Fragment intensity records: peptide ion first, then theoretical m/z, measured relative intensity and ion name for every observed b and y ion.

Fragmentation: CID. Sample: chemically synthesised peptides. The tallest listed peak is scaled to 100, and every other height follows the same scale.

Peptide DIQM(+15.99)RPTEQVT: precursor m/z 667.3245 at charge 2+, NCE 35
1. 607.7953 (100.0) [b10 2+]
2. 558.2611 (25.0) [b9 2+]
3. 553.2690 (8.0) [y9 2+]
4. 987.4564 (7.0) [b8]
5. 1115.5150 (6.0) [b9]
6. 609.8110 (4.0) [y10 2+]
7. 660.3134 (2.0) [b5]
8. 674.3356 (2.0) [y6]
9. 830.4366 (2.0) [y7]
10. 858.4138 (2.0) [b7]
11. 977.4720 (2.0) [y8]
12. 347.1925 (1.0) [y3]
13. 494.2318 (1.0) [b8 2+]
14. 504.2122 (1.0) [b4]

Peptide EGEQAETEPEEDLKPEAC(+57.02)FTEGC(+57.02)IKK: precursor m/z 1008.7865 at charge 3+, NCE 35
1. 1076.0084 (100.0) [y18 2+]
2. 1191.0536 (41.0) [y20 2+]
3. 1255.5750 (35.0) [y21 2+]
4. 1291.0935 (30.0) [y22 2+]
5. 720.3365 (27.0) [y12 2+]
6. 840.9260 (26.0) [y14 2+]
7. 1140.5298 (23.0) [y19 2+]
8. 1439.6658 (17.0) [y12]
9. 874.3425 (10.0) [b8]
10. 898.4395 (10.0) [y15 2+]
11. 784.3840 (7.0) [y13 2+]
12. 605.3439 (6.0) [y5]
13. 841.8732 (5.0) [b15 2+]
14. 962.9608 (5.0) [y16 2+]
15. 1344.5073 (4.0) [b12]
16. 515.2096 (3.0) [b5]
17. 607.2888 (3.0) [y10 2+]
18. 644.2522 (3.0) [b6]
19. 745.2999 (3.0) [b7]
20. 835.4342 (3.0) [y7]
21. 1027.4821 (3.0) [y17 2+]
22. 1142.5333 (3.0) [y9]
23. 1213.5704 (3.0) [y10]
24. 1355.1228 (3.0) [y23 2+]
25. 1585.6864 (3.0) [b14]
26. 982.5026 (2.0) [y8]
27. 1229.4805 (2.0) [b11]
28. 1457.5914 (2.0) [b13]
29. 1100.4379 (1.0) [b10]
30. 1567.7607 (1.0) [y13]

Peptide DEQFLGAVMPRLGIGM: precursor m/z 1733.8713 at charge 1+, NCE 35
1. 1618.8444 (100.0) [y15]
2. 1489.8018 (25.0) [y14]
3. 743.4233 (7.0) [y7]
4. 1101.5907 (4.0) [y11]
5. 1214.6748 (4.0) [y12]
6. 1244.6093 (4.0) [b11]
7. 1361.7432 (4.0) [y13]
8. 1584.8203 (4.0) [b15]
9. 874.4637 (3.0) [y8]
10. 860.4149 (2.0) [b8]
11. 973.5322 (2.0) [y9]
12. 1044.5692 (2.0) [y10]
13. 761.3464 (1.0) [b7]
14. 1357.6932 (1.0) [b12]
15. 1414.7147 (1.0) [b13]

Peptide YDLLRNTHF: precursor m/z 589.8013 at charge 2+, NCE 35
1. 507.2618 (100.0) [b8 2+]
2. 450.7561 (61.0) [y7 2+]
3. 876.4574 (21.0) [b7]
4. 508.2696 (13.0) [y8 2+]
5. 392.1816 (10.0) [b3]
6. 674.3369 (9.0) [y5]
7. 303.1452 (7.0) [y2]
8. 787.4210 (7.0) [y6]
9. 900.5050 (6.0) [y7]
10. 279.0975 (5.0) [b2]
11. 1013.5163 (5.0) [b8]
12. 518.2358 (4.0) [y4]
13. 661.3668 (4.0) [b5]
14. 775.4097 (4.0) [b6]
15. 394.2141 (3.0) [y6 2+]
16. 404.1928 (2.0) [y3]
17. 1015.5320 (1.0) [y8]

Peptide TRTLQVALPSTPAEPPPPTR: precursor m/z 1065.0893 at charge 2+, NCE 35
1. 1465.8009 (100.0) [b14]
2. 830.4568 (98.0) [b16 2+]
3. 664.3777 (86.0) [y6]
4. 1246.6426 (27.0) [y12]
5. 883.5359 (12.0) [b8]
6. 373.2194 (8.0) [y3]
7. 961.5101 (8.0) [y9]
8. 1430.7638 (8.0) [y14]
9. 470.2722 (5.0) [y4]
10. 567.3250 (5.0) [y5]
11. 1359.7267 (5.0) [y13]
12. 770.4519 (4.0) [b7]
13. 1014.5655 (3.0) [y19 2+]
14. 1168.6685 (3.0) [b11]
15. 1336.7583 (3.0) [b13]
16. 1529.8323 (3.0) [y15]
17. 699.4148 (2.0) [b6]
18. 878.9832 (2.0) [b17 2+]
19. 936.5149 (2.0) [y18 2+]
20. 1562.8536 (2.0) [b15]
21. 1872.0226 (2.0) [y18]
22. 600.3464 (1.0) [b5]
23. 680.3670 (1.0) [y13 2+]
24. 781.9305 (1.0) [b15 2+]
25. 829.4490 (1.0) [y16 2+]
26. 927.5096 (1.0) [b18 2+]
27. 1149.5898 (1.0) [y11]
28. 1770.9749 (1.0) [y17]

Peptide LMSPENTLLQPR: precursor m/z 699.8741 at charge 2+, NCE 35
1. 577.8118 (100.0) [y10 2+]
2. 534.2958 (69.0) [y9 2+]
3. 1067.5844 (34.0) [y9]
4. 272.1717 (32.0) [y2]
5. 400.2303 (28.0) [y3]
6. 1127.5765 (28.0) [b10]
7. 1154.6165 (27.0) [y10]
8. 513.3143 (17.0) [y4]
9. 999.5179 (13.0) [b9]
10. 626.3984 (9.0) [y5]
11. 332.1638 (8.0) [b3]
12. 672.3021 (8.0) [b6]
13. 841.4890 (8.0) [y7]
14. 727.4461 (6.0) [y6]
15. 886.4339 (6.0) [b8]
16. 245.1318 (5.0) [b2]
17. 643.3321 (4.0) [y11 2+]
18. 558.2592 (3.0) [b5]
19. 773.3498 (3.0) [b7]
20. 970.5316 (3.0) [y8]

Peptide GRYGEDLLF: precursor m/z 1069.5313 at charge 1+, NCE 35
1. 678.2842 (100.0) [b6]
2. 904.4523 (20.0) [b8]
3. 563.2573 (13.0) [b5]
4. 791.3682 (9.0) [b7]
5. 434.2146 (1.0) [b4]
6. 856.4087 (1.0) [y7]

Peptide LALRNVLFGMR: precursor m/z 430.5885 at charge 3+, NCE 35
1. 510.2493 (100.0) [y4]
2. 390.7581 (64.1) [b7 2+]
3. 553.3186 (46.1) [y9 2+]
4. 334.2161 (29.5) [b6 2+]
5. 588.8372 (29.5) [y10 2+]
6. 667.4250 (29.5) [b6]
7. 363.1809 (25.6) [y3]
8. 255.6283 (14.1) [y4 2+]
9. 623.3334 (12.8) [y5]
10. 464.2924 (9.0) [b8 2+]
11. 780.5090 (9.0) [b7]
12. 312.1703 (6.4) [y5 2+]
13. 185.1284 (3.8) [b2]
14. 227.6604 (2.6) [b4 2+]
15. 306.1594 (2.6) [y2]
16. 454.3136 (2.6) [b4]
17. 496.7766 (2.6) [y8 2+]
18. 418.7260 (1.3) [y7 2+]
19. 492.8031 (1.3) [b9 2+]
20. 568.3566 (1.3) [b5]

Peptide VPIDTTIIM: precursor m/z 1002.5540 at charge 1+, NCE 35
1. 740.4189 (100.0) [b7]
2. 853.5029 (74.0) [b8]
3. 627.3348 (19.0) [b6]
4. 526.2871 (12.0) [b5]
5. 425.2395 (10.0) [b4]
6. 903.4856 (5.0) [y8]
7. 310.2125 (3.0) [b3]
8. 693.3488 (3.0) [y6]
9. 578.3218 (2.0) [y5]

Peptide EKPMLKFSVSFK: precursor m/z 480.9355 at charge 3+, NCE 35
1. 592.3308 (100.0) [y10 2+]
2. 240.6445 (21.0) [y4 2+]
3. 714.3821 (11.0) [y6]
4. 357.6947 (10.0) [y6 2+]
5. 437.7464 (9.0) [b7 2+]
6. 567.3137 (7.0) [y5]
7. 421.7422 (4.0) [y7 2+]
8. 355.1976 (2.0) [b3]
9. 381.2133 (2.0) [y3]
10. 543.8044 (2.0) [y9 2+]
11. 647.8469 (2.0) [b11 2+]
12. 294.1812 (1.0) [y2]
13. 599.3221 (1.0) [b5]
14. 727.4171 (1.0) [b6]

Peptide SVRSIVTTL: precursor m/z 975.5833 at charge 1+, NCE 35
1. 844.4887 (100.0) [b8]
2. 546.3497 (28.0) [y5]
3. 743.4410 (25.0) [b7]
4. 789.4828 (23.0) [y7]
5. 343.2088 (21.0) [b3]
6. 642.3933 (21.0) [b6]
7. 543.3250 (19.0) [b5]
8. 430.2408 (17.0) [b4]
9. 888.5513 (7.0) [y8]
10. 433.2657 (3.0) [y4]
11. 334.1973 (2.0) [y3]

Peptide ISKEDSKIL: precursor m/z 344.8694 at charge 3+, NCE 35
1. 460.3130 (100.0) [y4]
2. 451.2531 (23.0) [b8 2+]
3. 394.7111 (13.0) [b7 2+]
4. 416.7424 (4.0) [y7 2+]
5. 287.1476 (1.0) [b5 2+]

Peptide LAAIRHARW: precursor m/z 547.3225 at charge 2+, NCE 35
1. 445.2776 (100.0) [b8 2+]
2. 525.3508 (45.0) [b5]
3. 569.2943 (30.0) [y4]
4. 432.2354 (16.0) [y3]
5. 733.4468 (15.0) [b7]
6. 256.1656 (12.0) [b3]
7. 662.4097 (11.0) [b6]
8. 185.1284 (10.0) [b2]
9. 369.2496 (9.0) [b4]
10. 490.7805 (9.0) [y8 2+]
11. 889.5479 (8.0) [b8]
12. 205.0972 (7.0) [y1]
13. 361.1983 (6.0) [y2]
14. 367.2270 (6.0) [b7 2+]
15. 419.7434 (5.0) [y6 2+]
16. 331.7085 (3.0) [b6 2+]
17. 363.2013 (3.0) [y5 2+]
18. 725.3954 (2.0) [y5]
19. 285.1508 (1.0) [y4 2+]
20. 838.4795 (1.0) [y6]

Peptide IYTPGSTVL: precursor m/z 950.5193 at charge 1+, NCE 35
1. 573.3243 (100.0) [y6]
2. 819.4247 (41.0) [b8]
3. 674.3719 (35.0) [y7]
4. 720.3563 (8.0) [b7]
5. 619.3086 (2.0) [b6]
6. 378.2024 (1.0) [b3]